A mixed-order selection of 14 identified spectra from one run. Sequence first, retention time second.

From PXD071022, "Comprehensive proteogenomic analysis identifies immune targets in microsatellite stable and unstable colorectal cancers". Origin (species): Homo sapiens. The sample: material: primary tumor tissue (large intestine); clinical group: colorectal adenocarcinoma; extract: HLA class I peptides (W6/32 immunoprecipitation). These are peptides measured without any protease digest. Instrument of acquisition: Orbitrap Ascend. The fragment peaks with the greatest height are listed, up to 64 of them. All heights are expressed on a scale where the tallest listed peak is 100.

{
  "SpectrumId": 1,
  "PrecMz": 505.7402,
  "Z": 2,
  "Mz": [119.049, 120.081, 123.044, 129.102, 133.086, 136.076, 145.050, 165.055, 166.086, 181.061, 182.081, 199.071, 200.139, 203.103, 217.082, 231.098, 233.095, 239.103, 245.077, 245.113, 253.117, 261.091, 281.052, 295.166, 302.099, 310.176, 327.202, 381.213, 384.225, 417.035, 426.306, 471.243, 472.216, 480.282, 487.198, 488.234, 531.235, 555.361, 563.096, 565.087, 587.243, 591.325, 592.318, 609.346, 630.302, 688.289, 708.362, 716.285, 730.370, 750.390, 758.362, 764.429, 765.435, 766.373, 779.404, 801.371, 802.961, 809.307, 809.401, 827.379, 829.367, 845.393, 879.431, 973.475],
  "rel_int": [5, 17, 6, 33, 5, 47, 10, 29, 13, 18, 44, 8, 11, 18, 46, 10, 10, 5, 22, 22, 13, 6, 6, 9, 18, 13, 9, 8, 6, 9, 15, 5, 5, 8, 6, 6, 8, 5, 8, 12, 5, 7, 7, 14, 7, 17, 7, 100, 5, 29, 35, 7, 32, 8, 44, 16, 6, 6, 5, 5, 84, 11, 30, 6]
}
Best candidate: MENRVQSF (99%)
Identified fragments:
mz,ion
166.09,y1 +F
253.12,y2 +S
750.39,y6
879.43,y7 +E
261.09,b2 +ME
531.24,b4 +NR
630.30,b5 +V
758.36,b6 +Q
845.39,b7 +S
827.38,b7-18
233.10,a2
730.37,a6
120.08,F immonium
Apparently also in the isolation window: DEGVQVAKY, charge 2, m/z 504.75; its peaks: y1 182.08, b2 245.08, b3 302.10, y2 310.18, y3 381.21, y4 480.28, y7 764.43
Eluted at 42.3 min

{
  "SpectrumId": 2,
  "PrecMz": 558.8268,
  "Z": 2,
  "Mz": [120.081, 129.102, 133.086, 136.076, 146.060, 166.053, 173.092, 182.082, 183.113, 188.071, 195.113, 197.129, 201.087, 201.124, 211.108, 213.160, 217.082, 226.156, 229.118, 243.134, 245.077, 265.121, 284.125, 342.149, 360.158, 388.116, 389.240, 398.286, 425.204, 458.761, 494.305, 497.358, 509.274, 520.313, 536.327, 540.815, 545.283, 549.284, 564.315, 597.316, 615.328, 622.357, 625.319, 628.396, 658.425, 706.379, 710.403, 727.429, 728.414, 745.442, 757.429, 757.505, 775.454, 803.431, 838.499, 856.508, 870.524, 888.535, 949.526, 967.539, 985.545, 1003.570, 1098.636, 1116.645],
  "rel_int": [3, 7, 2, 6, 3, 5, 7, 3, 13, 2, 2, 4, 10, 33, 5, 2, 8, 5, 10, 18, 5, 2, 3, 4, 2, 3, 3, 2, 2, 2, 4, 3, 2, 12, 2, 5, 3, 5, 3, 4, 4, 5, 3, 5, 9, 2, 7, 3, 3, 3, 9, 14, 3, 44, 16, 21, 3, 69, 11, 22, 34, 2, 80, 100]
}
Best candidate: EVMVRIKEL (99%)
Identified fragments:
mz,ion
389.24,y3 +KEL
658.43,y5 +RI
888.54,y7 +MV
494.31,y8^2 +V
229.12,b2 +EV
360.16,b3 +M
615.33,b5 +VR
728.41,b6 +I
856.51,b7 +K
985.55,b8 +E
243.13,y2-18
870.52,y7-18
211.11,b2-18
342.15,b3-18
597.32,b5-18
710.40,b6-18
838.50,b7-18
967.54,b8-18
201.12,a2
1116.65,p
398.29,internal RIK
497.36,internal VRIK
Eluted at 66.5 min

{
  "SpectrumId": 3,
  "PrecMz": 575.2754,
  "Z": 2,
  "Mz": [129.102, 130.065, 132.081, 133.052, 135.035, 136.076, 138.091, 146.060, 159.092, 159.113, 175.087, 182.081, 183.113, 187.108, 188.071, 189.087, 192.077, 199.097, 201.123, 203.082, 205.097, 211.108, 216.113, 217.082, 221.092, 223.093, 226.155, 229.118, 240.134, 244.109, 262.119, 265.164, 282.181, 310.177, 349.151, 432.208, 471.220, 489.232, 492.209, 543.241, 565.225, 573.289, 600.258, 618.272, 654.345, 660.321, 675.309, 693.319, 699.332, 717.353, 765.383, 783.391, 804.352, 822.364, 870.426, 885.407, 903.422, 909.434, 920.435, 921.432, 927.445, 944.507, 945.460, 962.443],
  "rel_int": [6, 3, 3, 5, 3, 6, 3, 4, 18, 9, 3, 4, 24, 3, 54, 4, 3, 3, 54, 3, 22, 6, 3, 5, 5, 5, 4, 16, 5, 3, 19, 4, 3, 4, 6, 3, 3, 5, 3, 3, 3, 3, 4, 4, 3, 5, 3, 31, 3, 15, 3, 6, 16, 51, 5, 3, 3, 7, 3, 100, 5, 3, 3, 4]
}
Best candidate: EVVEKSESGW (99%)
Identified fragments:
mz,ion
205.10,y1 +W
262.12,y2 +G
349.15,y3 +S
565.23,y5 +SE
693.32,y6 +K
822.36,y7 +E
921.43,y8 +V
229.12,b2 +EV
945.46,b9
244.11,y2-18
675.31,y6-18
804.35,y7-18
903.42,y8-18
211.11,b2-18
310.18,b3-18
654.35,b6-18
783.39,b7-18
870.43,b8-18
927.45,b9-18
201.12,a2
189.09,internal SE-28
217.08,internal SE
432.21,internal KSES
159.09,W immonium
Eluted at 46.0 min

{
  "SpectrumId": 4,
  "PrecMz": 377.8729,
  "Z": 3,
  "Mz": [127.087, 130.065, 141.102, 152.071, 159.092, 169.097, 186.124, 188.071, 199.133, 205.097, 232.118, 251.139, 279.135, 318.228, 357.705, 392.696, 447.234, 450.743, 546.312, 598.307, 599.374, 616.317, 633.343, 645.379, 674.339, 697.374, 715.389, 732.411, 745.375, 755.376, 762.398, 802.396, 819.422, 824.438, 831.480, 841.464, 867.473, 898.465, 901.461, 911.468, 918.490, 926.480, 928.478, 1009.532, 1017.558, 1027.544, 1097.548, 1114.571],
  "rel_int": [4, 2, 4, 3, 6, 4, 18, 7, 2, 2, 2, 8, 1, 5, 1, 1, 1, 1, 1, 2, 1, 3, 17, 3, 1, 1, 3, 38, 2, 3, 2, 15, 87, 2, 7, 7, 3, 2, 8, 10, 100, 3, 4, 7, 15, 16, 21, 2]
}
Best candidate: NVVGARRSSW (99%)
Identified fragments:
mz,ion
205.10,y1 +W
762.40,y6
819.42,y7 +G
918.49,y8 +V
1017.56,y9 +V
674.34,y5-17
745.38,y6-17
802.40,y7-17
901.46,y8-17
450.74,y8-18^2
186.12,a2
159.09,W immonium
Eluted at 37.4 min

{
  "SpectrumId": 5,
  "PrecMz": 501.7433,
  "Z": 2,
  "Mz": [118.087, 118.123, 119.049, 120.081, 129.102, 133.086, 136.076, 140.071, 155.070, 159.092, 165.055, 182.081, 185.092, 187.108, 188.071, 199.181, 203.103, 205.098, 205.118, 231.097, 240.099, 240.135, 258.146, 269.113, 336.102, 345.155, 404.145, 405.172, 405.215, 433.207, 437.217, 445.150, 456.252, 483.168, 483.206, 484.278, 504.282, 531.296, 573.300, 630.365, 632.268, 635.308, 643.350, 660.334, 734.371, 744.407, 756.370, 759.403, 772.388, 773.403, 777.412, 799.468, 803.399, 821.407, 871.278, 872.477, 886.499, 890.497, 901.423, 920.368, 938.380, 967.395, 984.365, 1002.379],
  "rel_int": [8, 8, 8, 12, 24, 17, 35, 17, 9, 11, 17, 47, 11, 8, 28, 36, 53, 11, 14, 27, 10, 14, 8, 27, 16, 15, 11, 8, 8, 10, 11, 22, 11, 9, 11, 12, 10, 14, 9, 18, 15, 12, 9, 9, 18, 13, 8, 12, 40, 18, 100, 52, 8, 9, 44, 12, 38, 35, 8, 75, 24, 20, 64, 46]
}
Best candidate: TEEKFVSY (99%)
Identified fragments:
mz,ion
182.08,y1 +Y
269.11,y2 +S
643.35,y5 +KFV
772.39,y6 +E
901.42,y7 +E
231.10,b2 +TE
635.31,b5 +EKF
734.37,b6 +V
821.41,b7 +S
803.40,b7-18
203.10,a2
405.22,internal EKF
504.28,internal EKFV
120.08,F immonium
136.08,Y immonium
Eluted at 51.5 min

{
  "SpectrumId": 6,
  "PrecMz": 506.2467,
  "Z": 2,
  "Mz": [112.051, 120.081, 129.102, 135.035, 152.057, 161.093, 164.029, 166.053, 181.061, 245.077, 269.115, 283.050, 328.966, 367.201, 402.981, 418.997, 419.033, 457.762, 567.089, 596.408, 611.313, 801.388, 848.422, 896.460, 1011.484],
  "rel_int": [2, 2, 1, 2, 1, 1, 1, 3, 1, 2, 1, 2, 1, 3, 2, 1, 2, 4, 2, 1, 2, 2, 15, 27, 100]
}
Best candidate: DERVSRSY (95%)
Identified fragments:
mz,ion
269.12,y2 +SY
611.31,y5 +VSR
896.46,y7 +ER
245.08,b2 +DE
1011.48,p
Eluted at 20.0 min

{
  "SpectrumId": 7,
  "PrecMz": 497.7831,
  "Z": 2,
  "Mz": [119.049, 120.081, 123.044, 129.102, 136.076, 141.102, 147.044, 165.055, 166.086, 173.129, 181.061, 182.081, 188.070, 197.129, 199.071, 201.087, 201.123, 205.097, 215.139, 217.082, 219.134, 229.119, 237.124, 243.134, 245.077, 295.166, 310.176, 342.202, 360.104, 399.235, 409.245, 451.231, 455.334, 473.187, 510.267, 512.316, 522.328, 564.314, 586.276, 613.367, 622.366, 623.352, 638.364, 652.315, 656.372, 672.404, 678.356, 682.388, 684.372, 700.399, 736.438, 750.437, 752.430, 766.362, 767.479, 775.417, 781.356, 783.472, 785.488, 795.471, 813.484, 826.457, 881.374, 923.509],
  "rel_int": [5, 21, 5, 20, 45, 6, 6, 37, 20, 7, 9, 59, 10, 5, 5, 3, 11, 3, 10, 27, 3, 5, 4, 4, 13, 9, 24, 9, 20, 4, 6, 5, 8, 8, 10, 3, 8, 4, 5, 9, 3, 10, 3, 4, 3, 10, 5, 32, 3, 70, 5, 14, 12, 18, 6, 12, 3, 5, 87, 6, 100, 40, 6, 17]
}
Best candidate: LERLTSLY (99%)
Identified fragments:
mz,ion
182.08,y1 +Y
295.17,y2 +L
752.43,y6
243.13,b2 +LE
399.24,b3 +R
512.32,b4 +L
613.37,b5 +T
700.40,b6 +S
813.48,b7 +L
682.39,b6-18
795.47,b7-18
215.14,a2
672.40,a6
785.49,a7
136.08,Y immonium
Apparently also in the isolation window: DEDLLVKY, charge 2, m/z 497.76; its peaks: b2 245.08, y2 310.18, b3 360.10, y3 409.25, b4 473.19, y4 522.33, b5 586.28, y6 750.44
Eluted at 72.5 min

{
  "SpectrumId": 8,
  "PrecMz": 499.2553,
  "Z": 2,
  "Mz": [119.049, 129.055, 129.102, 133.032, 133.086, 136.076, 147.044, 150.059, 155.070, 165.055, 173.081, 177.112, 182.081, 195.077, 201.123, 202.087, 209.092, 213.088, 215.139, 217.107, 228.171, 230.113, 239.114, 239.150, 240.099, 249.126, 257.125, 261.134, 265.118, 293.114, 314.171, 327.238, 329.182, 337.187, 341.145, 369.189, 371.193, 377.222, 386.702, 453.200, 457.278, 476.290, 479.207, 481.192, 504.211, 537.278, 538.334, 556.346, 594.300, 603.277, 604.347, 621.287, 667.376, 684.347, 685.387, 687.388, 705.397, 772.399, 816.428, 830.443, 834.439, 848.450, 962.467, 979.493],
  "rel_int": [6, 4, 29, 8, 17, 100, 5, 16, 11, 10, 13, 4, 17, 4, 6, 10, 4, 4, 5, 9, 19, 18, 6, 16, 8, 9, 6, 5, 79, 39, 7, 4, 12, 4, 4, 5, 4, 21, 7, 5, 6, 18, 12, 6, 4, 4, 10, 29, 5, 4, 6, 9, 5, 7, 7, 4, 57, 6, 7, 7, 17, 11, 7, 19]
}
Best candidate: YETQVKVM (99%)
Identified fragments:
mz,ion
150.06,y1 +M
249.13,y2 +V
377.22,y3 +K
476.29,y4 +V
604.35,y5 +Q
705.40,y6 +T
834.44,y7 +E
293.11,b2 +YE
621.29,b5 +TQV
848.45,b7 +KV
687.39,y6-18
816.43,y7-18
504.21,b4-18
603.28,b5-18
830.44,b7-18
265.12,a2
228.17,internal VK
230.11,internal TQ
327.24,internal VKV
329.18,internal TQV
457.28,internal TQVK
136.08,Y immonium
Eluted at 47.9 min

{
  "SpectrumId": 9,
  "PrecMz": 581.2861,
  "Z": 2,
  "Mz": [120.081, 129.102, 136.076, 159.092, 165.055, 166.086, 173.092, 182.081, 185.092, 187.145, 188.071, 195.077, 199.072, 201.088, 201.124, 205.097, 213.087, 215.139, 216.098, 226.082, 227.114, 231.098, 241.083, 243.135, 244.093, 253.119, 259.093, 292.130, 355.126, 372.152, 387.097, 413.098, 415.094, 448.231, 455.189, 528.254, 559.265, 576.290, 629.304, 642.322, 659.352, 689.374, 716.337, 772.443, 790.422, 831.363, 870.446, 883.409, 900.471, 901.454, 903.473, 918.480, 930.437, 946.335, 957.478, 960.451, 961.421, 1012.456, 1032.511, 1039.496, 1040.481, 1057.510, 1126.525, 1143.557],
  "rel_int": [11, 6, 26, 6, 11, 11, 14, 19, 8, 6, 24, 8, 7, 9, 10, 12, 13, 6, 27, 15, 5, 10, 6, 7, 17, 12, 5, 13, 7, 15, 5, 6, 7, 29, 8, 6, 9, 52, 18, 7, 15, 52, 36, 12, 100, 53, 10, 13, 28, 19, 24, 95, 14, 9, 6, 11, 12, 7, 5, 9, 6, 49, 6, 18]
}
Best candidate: NEQTLQRSW (99%)
Identified fragments:
mz,ion
205.10,y1 +W
292.13,y2 +S
448.23,y3 +R
576.29,y4 +Q
689.37,y5 +L
790.42,y6 +T
918.48,y7 +Q
244.09,b2 +NE
372.15,b3 +Q
870.45,b7
957.48,b8 +S
559.27,y4-17
900.47,y7-18
901.45,y7-17
226.08,b2-18
355.13,b3-17
455.19,b4-18
216.10,a2
187.15,internal TL-28
215.14,internal TL
159.09,W immonium
Apparently also in the isolation window: ETVDSGYRSF, charge 2, m/z 580.77; its peaks: y1 166.09, b2 231.10, y2 253.12, y5 629.30, y6 716.34, y7 831.36, y8 930.44
Eluted at 50.8 min

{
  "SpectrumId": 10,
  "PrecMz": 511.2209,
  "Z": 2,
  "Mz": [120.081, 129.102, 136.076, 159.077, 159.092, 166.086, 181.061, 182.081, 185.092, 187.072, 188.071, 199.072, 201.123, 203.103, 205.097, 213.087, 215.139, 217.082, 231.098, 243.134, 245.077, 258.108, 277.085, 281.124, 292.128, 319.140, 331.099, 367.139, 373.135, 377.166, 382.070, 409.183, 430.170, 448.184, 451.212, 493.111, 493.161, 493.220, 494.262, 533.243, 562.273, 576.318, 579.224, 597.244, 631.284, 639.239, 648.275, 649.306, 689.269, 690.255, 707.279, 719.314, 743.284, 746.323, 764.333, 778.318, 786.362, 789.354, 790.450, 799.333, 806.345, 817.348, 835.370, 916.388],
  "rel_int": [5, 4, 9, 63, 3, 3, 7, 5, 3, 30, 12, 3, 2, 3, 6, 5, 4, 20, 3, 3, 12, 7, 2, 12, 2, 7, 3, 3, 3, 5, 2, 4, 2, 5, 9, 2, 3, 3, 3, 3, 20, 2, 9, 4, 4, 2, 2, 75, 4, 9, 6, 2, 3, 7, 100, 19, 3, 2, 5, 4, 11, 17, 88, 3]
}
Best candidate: DAADSGRGSW (99%)
Identified fragments:
mz,ion
205.10,y1 +W
292.13,y2 +S
562.27,y5 +GRG
649.31,y6 +S
764.33,y7 +D
835.37,y8 +A
187.07,b2 +DA
258.11,b3 +A
373.14,b4 +D
817.35,b9
746.32,y7-18
799.33,b9-18
159.08,a2
789.35,a9
159.09,W immonium
Apparently also in the isolation window: DEAQMEHY, charge 2, m/z 511.70; its peaks: y1 182.08, b2 245.08, y2 319.14, y3 448.18, y4 579.22, y5 707.28, y6 778.32
Eluted at 35.1 min

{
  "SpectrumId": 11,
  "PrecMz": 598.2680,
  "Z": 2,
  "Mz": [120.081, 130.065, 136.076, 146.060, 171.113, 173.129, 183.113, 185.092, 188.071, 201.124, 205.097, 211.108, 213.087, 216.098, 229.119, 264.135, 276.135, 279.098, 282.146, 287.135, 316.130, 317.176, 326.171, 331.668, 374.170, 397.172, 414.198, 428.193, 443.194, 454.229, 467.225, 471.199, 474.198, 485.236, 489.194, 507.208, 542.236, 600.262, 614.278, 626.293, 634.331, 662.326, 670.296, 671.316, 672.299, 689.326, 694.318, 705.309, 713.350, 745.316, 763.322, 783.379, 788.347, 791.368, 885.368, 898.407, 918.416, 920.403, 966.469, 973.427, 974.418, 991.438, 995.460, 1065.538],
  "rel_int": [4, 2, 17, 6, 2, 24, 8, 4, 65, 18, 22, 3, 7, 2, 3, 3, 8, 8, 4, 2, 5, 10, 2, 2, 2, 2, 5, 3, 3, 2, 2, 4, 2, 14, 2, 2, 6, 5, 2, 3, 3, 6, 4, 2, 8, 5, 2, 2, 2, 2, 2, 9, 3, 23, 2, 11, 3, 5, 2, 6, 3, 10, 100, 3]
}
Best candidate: EVYDPTTNAW (99%)
Identified fragments:
mz,ion
205.10,y1 +W
276.14,y2 +A
689.33,y6
229.12,b2 +EV
507.21,b4 +YD
705.31,b6 +PT
920.40,b8 +TN
991.44,b9 +A
474.20,y4-17
671.32,y6-18
672.30,y6-17
211.11,b2-18
374.17,b3-18
489.19,b4-18
788.35,b7-18
973.43,b9-18
974.42,b9-17
201.12,a2
287.14,internal TNA
414.20,internal PTTN
485.24,internal PTTNA
136.08,Y immonium
Apparently also in the isolation window: SIPDIQAHEW, charge 2, m/z 598.29; its peaks: y3 471.20, y4 542.24, y5 670.30, y6 783.38, y7 898.41, y8 995.46
Eluted at 78.8 min

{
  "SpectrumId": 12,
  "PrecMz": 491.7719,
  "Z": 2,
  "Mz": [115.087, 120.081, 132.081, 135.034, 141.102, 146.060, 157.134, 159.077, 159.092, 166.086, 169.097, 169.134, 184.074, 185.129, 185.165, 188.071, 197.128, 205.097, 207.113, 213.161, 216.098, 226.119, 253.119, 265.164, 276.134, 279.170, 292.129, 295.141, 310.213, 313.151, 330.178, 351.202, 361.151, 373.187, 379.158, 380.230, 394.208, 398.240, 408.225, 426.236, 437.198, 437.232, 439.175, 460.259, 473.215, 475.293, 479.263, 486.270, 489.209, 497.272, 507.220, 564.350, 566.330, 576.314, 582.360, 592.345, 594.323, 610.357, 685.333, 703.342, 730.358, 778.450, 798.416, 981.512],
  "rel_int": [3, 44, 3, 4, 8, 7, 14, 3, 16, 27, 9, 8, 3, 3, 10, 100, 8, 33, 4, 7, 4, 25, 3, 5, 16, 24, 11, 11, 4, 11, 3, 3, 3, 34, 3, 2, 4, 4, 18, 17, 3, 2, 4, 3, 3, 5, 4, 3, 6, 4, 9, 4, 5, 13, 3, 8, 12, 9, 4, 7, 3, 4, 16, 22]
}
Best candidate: ALPQSLPAW (99%)
Identified fragments:
mz,ion
205.10,y1 +W
276.13,y2 +A
373.19,y3 +P
486.27,y4 +L
798.42,y7 +PQS
185.13,b2 +AL
497.27,b5 +PQS
610.36,b6 +L
778.45,b8 +PA
479.26,b5-18
592.35,b6-18
157.13,a2
582.36,a6
295.14,internal PQS-18
313.15,internal PQS
426.24,internal LPQS
594.32,internal PQSLPA
159.09,W immonium
Eluted at 100.5 min

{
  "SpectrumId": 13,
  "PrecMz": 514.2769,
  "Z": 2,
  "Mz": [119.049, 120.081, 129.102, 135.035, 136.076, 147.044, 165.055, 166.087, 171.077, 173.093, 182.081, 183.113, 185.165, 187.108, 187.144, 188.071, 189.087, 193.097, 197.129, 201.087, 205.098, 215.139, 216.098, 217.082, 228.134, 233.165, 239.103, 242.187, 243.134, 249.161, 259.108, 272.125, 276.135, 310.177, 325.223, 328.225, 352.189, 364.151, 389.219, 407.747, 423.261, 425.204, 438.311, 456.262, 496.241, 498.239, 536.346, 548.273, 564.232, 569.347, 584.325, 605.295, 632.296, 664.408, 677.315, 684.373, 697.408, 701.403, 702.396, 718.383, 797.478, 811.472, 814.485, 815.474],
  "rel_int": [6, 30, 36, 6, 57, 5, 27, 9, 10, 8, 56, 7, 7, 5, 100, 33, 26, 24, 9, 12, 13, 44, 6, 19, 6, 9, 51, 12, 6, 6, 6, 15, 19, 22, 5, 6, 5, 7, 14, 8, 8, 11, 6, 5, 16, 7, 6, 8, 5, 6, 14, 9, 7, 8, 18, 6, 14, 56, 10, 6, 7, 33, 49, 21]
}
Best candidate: SEFQILKY (99%)
Identified fragments:
mz,ion
182.08,y1 +Y
310.18,y2 +K
423.26,y3 +L
536.35,y4 +I
664.41,y5 +Q
811.47,y6 +F
217.08,b2 +SE
364.15,b3 +F
605.30,b5 +QI
718.38,b6 +L
189.09,a2
389.22,internal FQI
120.08,F immonium
136.08,Y immonium
Eluted at 84.6 min

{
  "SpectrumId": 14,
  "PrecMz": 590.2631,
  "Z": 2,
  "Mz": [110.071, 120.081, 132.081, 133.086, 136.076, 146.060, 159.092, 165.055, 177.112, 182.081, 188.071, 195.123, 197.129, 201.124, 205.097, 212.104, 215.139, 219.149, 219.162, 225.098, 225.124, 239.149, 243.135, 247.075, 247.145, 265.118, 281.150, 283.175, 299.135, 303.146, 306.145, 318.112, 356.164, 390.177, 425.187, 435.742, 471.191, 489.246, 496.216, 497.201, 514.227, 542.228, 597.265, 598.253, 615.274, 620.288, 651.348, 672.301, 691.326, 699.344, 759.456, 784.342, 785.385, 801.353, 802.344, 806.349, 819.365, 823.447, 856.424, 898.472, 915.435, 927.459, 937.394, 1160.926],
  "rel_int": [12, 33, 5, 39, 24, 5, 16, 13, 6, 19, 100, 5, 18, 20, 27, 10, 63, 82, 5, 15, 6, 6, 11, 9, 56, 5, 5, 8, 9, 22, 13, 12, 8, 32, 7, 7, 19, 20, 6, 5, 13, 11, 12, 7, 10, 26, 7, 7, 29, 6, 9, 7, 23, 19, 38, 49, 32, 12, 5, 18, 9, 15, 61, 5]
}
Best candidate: ELMDAMVSHF (99%)
Identified fragments:
mz,ion
303.15,y2 +HF
390.18,y3 +S
489.25,y4 +V
620.29,y5 +M
691.33,y6 +A
806.35,y7 +D
937.39,y8 +M
243.14,b2 +EL
225.12,b2-18
356.16,b3-18
471.19,b4-18
542.23,b5-18
215.14,a2
318.11,internal MDA
110.07,H immonium
120.08,F immonium
Eluted at 97.0 min